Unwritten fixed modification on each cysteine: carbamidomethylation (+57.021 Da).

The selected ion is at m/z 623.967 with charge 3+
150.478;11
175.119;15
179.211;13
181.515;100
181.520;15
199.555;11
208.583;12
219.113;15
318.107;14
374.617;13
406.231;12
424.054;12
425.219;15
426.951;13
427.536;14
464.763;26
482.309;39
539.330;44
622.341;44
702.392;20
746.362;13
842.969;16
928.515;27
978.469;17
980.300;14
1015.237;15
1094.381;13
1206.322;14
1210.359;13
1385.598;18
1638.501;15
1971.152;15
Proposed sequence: FAAALGMETEM[Oxidation]YGPPLR
Conf.: 0.90
Modified residues: oxidation on M11; Calculated mass: 1868.8801 Da; Explained intensity: 25%; Backbone bonds with an ion: 7 of 16; From protein: SAM domain-containing protein (CHLRE_16g687966v5, A0A2K3CW66); Residues whose order the peaks leave open: F1-A2, A3-T9, P14-L16
Assigned peaks:
m/z 175.119: y1 +R
m/z 482.309: y4 +PPL
m/z 539.330: y5 +G
m/z 702.392: y6 +Y
m/z 425.219: y7^2 +M[Oxidation]
m/z 978.469: y8 +E
m/z 219.113: b2 +FA

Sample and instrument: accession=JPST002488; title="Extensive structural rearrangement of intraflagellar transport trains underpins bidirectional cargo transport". Species sampled: Chlamydomonas reinhardtii. The peptides result from digestion with trypsin. Acquisition was done on Orbitrap Eclipse.